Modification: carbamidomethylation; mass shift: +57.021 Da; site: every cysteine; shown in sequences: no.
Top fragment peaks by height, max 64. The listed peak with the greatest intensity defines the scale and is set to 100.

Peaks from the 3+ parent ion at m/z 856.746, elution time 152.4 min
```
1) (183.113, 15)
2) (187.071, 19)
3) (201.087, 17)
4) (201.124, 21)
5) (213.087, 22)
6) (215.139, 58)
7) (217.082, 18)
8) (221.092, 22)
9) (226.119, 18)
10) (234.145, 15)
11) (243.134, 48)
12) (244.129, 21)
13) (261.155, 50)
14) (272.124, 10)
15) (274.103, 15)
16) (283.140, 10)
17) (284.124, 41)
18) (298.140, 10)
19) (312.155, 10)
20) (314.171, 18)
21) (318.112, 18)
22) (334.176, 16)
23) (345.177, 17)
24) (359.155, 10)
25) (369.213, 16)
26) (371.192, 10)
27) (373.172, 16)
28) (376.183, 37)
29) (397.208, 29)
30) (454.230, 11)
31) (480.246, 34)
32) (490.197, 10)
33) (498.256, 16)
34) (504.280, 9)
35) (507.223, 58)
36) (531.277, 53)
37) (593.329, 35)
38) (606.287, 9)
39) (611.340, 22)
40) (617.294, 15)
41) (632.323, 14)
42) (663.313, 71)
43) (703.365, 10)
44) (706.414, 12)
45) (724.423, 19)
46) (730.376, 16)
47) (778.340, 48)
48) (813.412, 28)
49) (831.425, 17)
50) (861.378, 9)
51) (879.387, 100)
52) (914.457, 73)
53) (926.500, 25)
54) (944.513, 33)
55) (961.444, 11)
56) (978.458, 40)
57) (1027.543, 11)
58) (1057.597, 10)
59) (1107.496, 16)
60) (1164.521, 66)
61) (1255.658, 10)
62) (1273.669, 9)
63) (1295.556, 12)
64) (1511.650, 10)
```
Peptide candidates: {"YGIPDALTILSEMGEVTDGVMDNK": 0.99}
Modifications: none | Chemical formula: C110H178N26O40S2 | Intensity explained: 69% | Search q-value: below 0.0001 | Taxon: Dicentrarchus labrax | Order not fixed by the main ion series: Y1-G2, P4-A6, S11-E12, N23-K24
Ion assignments: 183.11: internal-LS-H2O, 187.07: internal-DA, 201.12: internal-LS, 213.09: internal-PD, 215.14: internal-LT, 217.08: internal-SE, 221.09: b2, 244.13: y2-NH3, 261.16: y2, 272.12: internal-DGV, 274.10: internal-TDG, 284.12: internal-PDA, 318.11: internal-EMG, 334.18: b3, 359.16: y3-NH3, 373.17: internal-VTDG, 376.18: y3, 397.21: internal-IPDA, 490.20: y4-NH3, 498.26: internal-PDALT, 507.22: y4, 606.29: y5, 611.34: internal-PDALTI, 617.29: b6, 663.31: y6, 730.38: b7, 778.34: y7, 813.41: b8-H2O, 831.43: b8, 861.38: y8-H2O, 879.39: y8, 926.50: b9-H2O, 944.51: b9, 978.46: y9, 1057.60: b10, 1107.50: y10, 1164.52: y11, 1255.66: b12-H2O, 1273.67: b12, 1295.56: y12

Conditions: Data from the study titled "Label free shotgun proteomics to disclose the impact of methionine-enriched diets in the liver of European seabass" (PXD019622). Sample: Dicentrarchus labrax. Sample conditions: material: liver; time: 85 days of feeding. Proteolytic enzyme: trypsin. Measurements were performed with Q Exactive as the instrument.